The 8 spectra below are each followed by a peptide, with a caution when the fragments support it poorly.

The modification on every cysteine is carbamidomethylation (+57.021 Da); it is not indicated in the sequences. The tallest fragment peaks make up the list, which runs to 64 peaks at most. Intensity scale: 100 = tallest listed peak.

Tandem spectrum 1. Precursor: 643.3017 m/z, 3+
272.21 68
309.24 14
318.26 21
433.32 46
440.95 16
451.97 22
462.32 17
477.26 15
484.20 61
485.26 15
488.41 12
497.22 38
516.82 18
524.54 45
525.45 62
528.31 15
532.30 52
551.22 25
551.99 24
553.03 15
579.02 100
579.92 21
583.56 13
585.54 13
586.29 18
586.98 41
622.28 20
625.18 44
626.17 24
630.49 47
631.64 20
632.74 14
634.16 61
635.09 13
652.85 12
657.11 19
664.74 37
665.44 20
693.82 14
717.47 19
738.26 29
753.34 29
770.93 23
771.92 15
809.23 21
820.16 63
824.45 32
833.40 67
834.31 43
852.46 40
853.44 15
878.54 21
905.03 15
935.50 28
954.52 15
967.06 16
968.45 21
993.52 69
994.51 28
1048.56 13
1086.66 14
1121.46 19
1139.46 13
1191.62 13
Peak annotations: 272.21 -> y2, 440.95 -> y8^2, 484.20 -> y4, 485.26 -> y4 M+1, 497.22 -> y9^2, 583.56 -> y13-H3PO4^2, 586.98 -> b15-H2O^2, 630.49 -> b16-H2O^2, 665.44 -> b8, 738.26 -> y6, 809.23 -> y7, 820.16 -> b19-H2O^2, 878.54 -> b11, 935.50 -> b12, 993.52 -> y9, 994.51 -> y9 M+1, 1048.56 -> b13
Candidate: TPGPGTGPGGVGLAASS[+79.9663]PDPR (80%); or TPGPGTGPGGVGLAAS[+79.9663]SPDPR (20%)
The fragments leave the site open.

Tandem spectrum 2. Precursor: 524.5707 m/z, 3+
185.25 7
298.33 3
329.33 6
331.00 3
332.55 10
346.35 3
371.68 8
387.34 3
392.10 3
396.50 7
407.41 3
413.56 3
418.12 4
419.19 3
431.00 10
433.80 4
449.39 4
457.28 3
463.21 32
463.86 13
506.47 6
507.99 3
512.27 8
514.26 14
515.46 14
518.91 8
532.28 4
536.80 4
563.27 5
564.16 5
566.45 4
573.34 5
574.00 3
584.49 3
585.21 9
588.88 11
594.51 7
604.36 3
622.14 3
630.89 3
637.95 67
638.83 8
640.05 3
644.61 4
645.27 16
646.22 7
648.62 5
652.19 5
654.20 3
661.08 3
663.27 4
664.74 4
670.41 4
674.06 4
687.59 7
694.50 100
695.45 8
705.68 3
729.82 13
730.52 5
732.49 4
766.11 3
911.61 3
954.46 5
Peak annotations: 185.25 -> b2, 298.33 -> b3, 329.33 -> y3, 332.55 -> y6^2, 371.68 -> b7^2, 463.21 -> y12^3, 514.26 -> b5, 566.45 -> y6-H3PO4, 573.34 -> b11-H3PO4^2, 585.21 -> b6 or y10-H2O^2, 588.88 -> y11-H3PO4^2, 637.95 -> y11^2, 645.27 -> y12-H3PO4^2, 694.50 -> y12^2, 729.82 -> y13^2
Candidate: LAISEARS[+79.9663]PAS[+79.9663]PGR (95%)
Share of listed intensity explained: 57% | Backbone bonds with an ion: 7 of 13 | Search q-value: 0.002 | Order taken from the database: S4-E5, A6-R7, P9-S11, P12-R14

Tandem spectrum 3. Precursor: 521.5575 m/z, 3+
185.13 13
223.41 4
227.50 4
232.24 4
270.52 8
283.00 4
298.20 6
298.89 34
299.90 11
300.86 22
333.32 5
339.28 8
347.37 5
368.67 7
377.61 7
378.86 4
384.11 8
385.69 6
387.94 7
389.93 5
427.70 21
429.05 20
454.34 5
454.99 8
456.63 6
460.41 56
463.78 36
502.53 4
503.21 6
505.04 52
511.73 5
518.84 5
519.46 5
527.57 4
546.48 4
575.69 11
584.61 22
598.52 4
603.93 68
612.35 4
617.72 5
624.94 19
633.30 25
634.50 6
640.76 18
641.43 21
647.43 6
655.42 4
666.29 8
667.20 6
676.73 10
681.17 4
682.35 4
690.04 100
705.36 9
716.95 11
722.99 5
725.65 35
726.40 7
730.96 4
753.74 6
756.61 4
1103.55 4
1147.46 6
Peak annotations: 185.13 -> b2, 232.24 -> y2, 298.20 -> b3, 347.37 -> y3, 385.69 -> y7^2, 427.70 -> y12-H3PO4^3, 460.41 -> y12^3, 502.53 -> b10-H3PO4^2, 584.61 -> y11-H3PO4^2, 633.30 -> y11^2, 640.76 -> y12-H3PO4^2, 666.29 -> b12^2, 676.73 -> y13-H3PO4^2, 690.04 -> y12^2, 725.65 -> y13^2
Candidate: LALNS[+79.9663]VDNHGDDGR (99%)
Share of listed intensity explained: 40% | Backbone bonds with an ion: 6 of 13 | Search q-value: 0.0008 | Order taken from the database: N4-D7, N8-D11, G13-R14

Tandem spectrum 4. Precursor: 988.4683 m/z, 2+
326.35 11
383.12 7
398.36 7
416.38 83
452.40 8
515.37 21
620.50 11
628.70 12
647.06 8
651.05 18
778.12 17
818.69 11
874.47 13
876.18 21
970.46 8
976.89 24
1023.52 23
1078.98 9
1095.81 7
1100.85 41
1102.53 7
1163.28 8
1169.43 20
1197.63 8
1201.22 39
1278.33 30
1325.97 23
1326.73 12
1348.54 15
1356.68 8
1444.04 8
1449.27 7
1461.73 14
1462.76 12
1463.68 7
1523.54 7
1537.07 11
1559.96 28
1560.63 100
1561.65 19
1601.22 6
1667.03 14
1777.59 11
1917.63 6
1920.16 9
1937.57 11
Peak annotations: 398.36 -> y4-H2O, 416.38 -> y4, 515.37 -> y5, 651.05 -> b5, 874.47 -> y8, 876.18 -> b8, 1100.85 -> y10, 1102.53 -> b10, 1201.22 -> b11, 1325.97 -> y13, 1348.54 -> b12, 1461.73 -> b13, 1559.96 -> b15-H3PO4, 1560.63 -> b14, 1561.65 -> b14 M+1
Candidate: [-17.0265]-QVSWS[+79.9663]PGAPEVFLVPGSR (65%); or [-17.0265]-QVS[+79.9663]WSPGAPEVFLVPGSR (25%)
The fragments leave the site open.

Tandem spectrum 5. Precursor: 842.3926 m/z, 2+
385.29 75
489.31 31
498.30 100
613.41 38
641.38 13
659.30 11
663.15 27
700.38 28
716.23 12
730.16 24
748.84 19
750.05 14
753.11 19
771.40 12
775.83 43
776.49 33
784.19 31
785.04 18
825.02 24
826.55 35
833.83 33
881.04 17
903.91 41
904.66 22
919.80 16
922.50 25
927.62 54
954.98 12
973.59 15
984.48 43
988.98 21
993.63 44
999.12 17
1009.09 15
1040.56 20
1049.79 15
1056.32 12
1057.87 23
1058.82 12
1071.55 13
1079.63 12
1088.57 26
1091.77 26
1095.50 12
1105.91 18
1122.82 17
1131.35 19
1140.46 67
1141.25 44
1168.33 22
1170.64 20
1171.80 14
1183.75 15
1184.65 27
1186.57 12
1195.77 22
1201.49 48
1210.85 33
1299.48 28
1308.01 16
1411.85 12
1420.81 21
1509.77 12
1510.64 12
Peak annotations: 385.29 -> y3, 489.31 -> b4, 498.30 -> y4, 613.41 -> y5, 659.30 -> b6-H3PO4, 700.38 -> y6, 833.83 -> p-H2O^2, 927.62 -> y8, 973.59 -> b9-H3PO4, 984.48 -> b8, 1071.55 -> b9, 1088.57 -> b10-H3PO4, 1168.33 -> b10-H2O, 1186.57 -> b10, 1195.77 -> y10, 1201.49 -> b11-H3PO4, 1210.85 -> y11-H3PO4, 1299.48 -> b11, 1411.85 -> b13-H3PO4, 1509.77 -> b13, 1510.64 -> b13 M+1
Candidate: M[+15.9949]NNLS[+79.9663]TNLSDLPLR (80%); or M[+15.9949]NNLST[+79.9663]NLSDLPLR (15%)
The fragments leave the site open.

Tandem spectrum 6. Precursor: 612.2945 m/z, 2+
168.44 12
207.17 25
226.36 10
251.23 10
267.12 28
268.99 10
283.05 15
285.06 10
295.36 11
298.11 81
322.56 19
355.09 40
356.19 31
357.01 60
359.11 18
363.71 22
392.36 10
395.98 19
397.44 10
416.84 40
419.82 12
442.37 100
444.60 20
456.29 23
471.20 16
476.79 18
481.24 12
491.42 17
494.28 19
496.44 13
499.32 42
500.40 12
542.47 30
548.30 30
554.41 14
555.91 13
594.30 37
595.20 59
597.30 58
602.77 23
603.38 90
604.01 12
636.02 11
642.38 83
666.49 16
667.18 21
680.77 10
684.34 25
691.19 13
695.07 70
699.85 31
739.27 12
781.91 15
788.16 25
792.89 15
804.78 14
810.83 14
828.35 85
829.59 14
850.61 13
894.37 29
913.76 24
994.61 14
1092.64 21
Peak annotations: 267.12 -> b2, 298.11 -> b3-H3PO4, 395.98 -> b3, 442.37 -> y4, 597.30 -> b5-H3PO4, 603.38 -> p-H2O^2, 642.38 -> y6, 684.34 -> b6-H3PO4, 695.07 -> b5, 828.35 -> y7, 894.37 -> b8-H3PO4
Candidate: S[+79.9663]VEWLSPLGR (99%)
Share of listed intensity explained: 39% | Backbone bonds with an ion: 5 of 9 | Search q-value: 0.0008 | Order taken from the database: S1-V2, P7-R10

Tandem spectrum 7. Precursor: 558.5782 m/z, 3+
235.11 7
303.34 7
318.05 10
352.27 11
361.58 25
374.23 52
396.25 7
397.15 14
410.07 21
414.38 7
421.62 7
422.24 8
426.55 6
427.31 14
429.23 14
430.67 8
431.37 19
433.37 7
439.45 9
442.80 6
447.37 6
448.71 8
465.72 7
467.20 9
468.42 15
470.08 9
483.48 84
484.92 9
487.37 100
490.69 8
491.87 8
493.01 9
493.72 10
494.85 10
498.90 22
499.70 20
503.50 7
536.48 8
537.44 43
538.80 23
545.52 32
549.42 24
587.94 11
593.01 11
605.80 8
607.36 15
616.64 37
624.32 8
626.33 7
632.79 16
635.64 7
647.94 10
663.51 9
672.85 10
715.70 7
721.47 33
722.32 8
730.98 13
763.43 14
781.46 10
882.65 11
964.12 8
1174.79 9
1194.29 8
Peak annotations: 303.34 -> y3, 361.58 -> y7^2, 374.23 -> y4, 397.15 -> y8^2, 431.37 -> y9-H3PO4^2, 468.42 -> b10-H2O^2, 483.48 -> y15-H3PO4^3, 487.37 -> y5, 538.80 -> y12-H3PO4^2, 545.52 -> b12-H3PO4^2, 587.94 -> y12^2, 607.36 -> y6-NH3 or y13-H3PO4^2, 624.32 -> y6, 626.33 -> b7-H2O, 672.85 -> b15-H3PO4^2, 721.47 -> y7, 722.32 -> y7 M+1
Candidate: AGSM[+15.9949]HGSAS[+79.9663]APHLAAGR (90%); or AGSM[+15.9949]HGS[+79.9663]ASAPHLAAGR (10%)
The fragments leave the site open.
Share of listed intensity explained: 46% | Backbone bonds with an ion: 7 of 16 | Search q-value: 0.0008 | Order taken from the database: A1-H5, G6-S9, A15-R17

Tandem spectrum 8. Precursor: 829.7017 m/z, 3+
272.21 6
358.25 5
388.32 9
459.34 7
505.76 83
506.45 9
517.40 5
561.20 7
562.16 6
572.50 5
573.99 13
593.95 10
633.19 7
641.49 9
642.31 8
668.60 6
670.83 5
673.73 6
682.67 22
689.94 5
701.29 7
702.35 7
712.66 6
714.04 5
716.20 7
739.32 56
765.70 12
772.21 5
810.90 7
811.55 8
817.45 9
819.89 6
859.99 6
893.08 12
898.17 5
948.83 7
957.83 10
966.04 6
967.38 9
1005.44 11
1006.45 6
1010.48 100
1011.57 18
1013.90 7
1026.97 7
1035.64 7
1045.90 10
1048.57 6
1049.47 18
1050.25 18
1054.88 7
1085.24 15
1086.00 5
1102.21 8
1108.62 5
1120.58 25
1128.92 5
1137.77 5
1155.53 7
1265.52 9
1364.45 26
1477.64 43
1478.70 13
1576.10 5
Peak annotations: 272.21 -> y2, 505.76 -> y8^2, 561.20 -> b5, 633.19 -> b12^2, 682.67 -> b13^2, 739.32 -> b14^2, 1005.44 -> b9-NH3, 1006.45 -> b9-NH3 M+1, 1010.48 -> y8, 1011.57 -> y8 M+1, 1045.90 -> y18^2, 1102.21 -> y19^2, 1137.77 -> y20^2, 1265.52 -> b12, 1364.45 -> b13, 1477.64 -> b14, 1478.70 -> b14 M+1
Candidate: NVALYCEDGGADVLPPYDVS[+79.9663]PR (50%); or NVALYCEDGGADVLPPY[+79.9663]DVSPR (35%)
The fragments leave the site open.

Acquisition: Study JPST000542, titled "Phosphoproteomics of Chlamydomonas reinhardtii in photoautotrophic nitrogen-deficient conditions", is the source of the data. The proteins underwent trypsin digestion. Mass spectrometer: LTQ Orbitrap. Fragment masses are of low resolution, good to about 0.5 m/z.